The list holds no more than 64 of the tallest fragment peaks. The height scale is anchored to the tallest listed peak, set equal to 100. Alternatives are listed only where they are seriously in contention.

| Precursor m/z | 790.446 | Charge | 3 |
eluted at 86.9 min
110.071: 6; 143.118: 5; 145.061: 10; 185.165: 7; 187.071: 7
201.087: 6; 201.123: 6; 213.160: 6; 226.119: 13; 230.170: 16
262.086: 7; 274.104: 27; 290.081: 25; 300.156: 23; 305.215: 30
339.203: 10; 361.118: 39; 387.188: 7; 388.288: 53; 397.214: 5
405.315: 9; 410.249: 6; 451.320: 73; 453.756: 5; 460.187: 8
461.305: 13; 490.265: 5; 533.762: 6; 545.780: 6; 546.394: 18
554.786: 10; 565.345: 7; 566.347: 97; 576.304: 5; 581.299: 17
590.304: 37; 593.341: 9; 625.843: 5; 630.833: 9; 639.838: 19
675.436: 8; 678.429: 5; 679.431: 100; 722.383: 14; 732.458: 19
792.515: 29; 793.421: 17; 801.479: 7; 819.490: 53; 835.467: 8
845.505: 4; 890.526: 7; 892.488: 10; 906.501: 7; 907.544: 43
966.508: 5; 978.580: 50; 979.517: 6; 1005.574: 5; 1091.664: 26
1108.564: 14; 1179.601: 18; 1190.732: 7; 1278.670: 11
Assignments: 451.320 -> y1 +K(tmtpro) | 566.347 -> y2 +D | 679.431 -> y3 +L | 792.515 -> y4 +I | 907.544 -> y5 +D | 978.580 -> y6 +A | 1091.664 -> y7 +I | 1190.732 -> y8 +V | 145.061 -> b2 +SG | 274.104 -> b3 +E | 387.188 -> b4 +L | 819.490 -> b5 +K(tmtpro) | 410.249 -> b5^2 | 979.517 -> b6 +C(cam) | 490.265 -> b6^2 | 1108.564 -> b7 +E | 554.786 -> b7^2 | 1179.601 -> b8 +A | 590.304 -> b8^2 | 1278.670 -> b9 +V | 639.838 -> b9^2 | 801.479 -> b5-18 | 545.780 -> b7-18^2 | 581.299 -> b8-18^2 | 630.833 -> b9-18^2 | 185.165 -> int. VI-28 | 187.071 -> int. GE | 201.087 -> int. EA | 213.160 -> int. VI | 262.086 -> int. C(cam)E-28 | 290.081 -> int. C(cam)E | 300.156 -> int. GEL | 361.118 -> int. C(cam)EA | 460.187 -> int. C(cam)EAV | 546.394 -> int. LK(tmtpro) | 565.345 -> int. K(tmtpro)C(cam)-28 | 593.341 -> int. K(tmtpro)C(cam) | 675.436 -> int. ELK(tmtpro) | 722.383 -> int. K(tmtpro)C(cam)E | 732.458 -> int. GELK(tmtpro) | 793.421 -> int. K(tmtpro)C(cam)EA | 835.467 -> int. ELK(tmtpro)C(cam) | 305.215 -> intact tag
Match: SGELK(tmtpro)C(cam)EAVIADILDK(tmtpro), 99%
Share of listed intensity explained: 83% | Bonds covered: 14 of 15 | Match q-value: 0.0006 | Protein: Peroxisomal multifunctional enzyme type 2 (Hsd17b4, P51660) | Residues: 419-434

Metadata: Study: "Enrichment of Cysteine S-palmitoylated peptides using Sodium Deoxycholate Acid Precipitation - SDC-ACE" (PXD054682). Species listed for the study: Acyrthosiphon pisum and Mus musculus. Conditions of this sample: material: tissue membrane protein fraction (pooled TMT mix of six tissues); tmt channels: kidney, heart, brain, liver, brown adipose tissue, white adipose tissue (2 replicates each), tissue mixture; extract: SDC-ACE enriched de-palmitoylated peptides; method: TMTpro labelling, high pH RP fractionation, Orbitrap Exploris 480, HCD; fraction: high pH fraction 04. The proteins had been digested by trypsin. Method used for fragmentation: HCD.